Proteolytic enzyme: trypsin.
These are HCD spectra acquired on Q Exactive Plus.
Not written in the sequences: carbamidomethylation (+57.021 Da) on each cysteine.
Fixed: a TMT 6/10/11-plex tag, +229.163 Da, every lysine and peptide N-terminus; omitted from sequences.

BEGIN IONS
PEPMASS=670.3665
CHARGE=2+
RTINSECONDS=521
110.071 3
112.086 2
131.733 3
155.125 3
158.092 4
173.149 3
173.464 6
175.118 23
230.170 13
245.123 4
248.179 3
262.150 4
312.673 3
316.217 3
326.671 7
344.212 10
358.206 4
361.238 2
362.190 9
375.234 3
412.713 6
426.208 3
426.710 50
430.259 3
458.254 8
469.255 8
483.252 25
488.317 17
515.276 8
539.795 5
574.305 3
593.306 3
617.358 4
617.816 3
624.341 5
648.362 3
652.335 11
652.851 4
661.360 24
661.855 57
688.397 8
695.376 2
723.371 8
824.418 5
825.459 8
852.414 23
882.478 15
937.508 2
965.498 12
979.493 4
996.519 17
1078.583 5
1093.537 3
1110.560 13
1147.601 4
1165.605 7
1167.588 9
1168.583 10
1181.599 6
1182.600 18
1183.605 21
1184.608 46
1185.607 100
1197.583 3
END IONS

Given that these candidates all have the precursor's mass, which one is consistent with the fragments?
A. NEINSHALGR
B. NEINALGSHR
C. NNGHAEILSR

Answer: C
Tally of matched b and y ions: 4 for A, 4 for B and 22 for C.

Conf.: 0.99
Annotation: imm H = 110.071, imm R-NH3 = 112.086, y1-NH3 = 158.092, y1 = 175.118, tag ion = 230.170, y2-NH3 = 245.123, y2 = 262.150, a1 = 316.217, b1 = 344.212, y3-NH3 = 358.206, b5++ = 362.190, y3 = 375.234, b6++ = 426.710, a2 = 430.259, b2 = 458.254, b7++ = 483.252, y4 = 488.317, b3 = 515.276, b8++ = 539.795, b9-H2O++ = 574.305, y5 = 617.358, a4 = 624.341, b4 = 652.335, precursor-H2O++ = 661.360, precursor-NH3++ = 661.855, y6 = 688.397, a5 = 695.376, b5 = 723.371, a6 = 824.418, y7 = 825.459, b6 = 852.414, y8 = 882.478, a7 = 937.508, b7 = 965.498, y9-NH3 = 979.493, y9 = 996.519, b8 = 1078.583, b9-H2O = 1147.601, b9 = 1165.605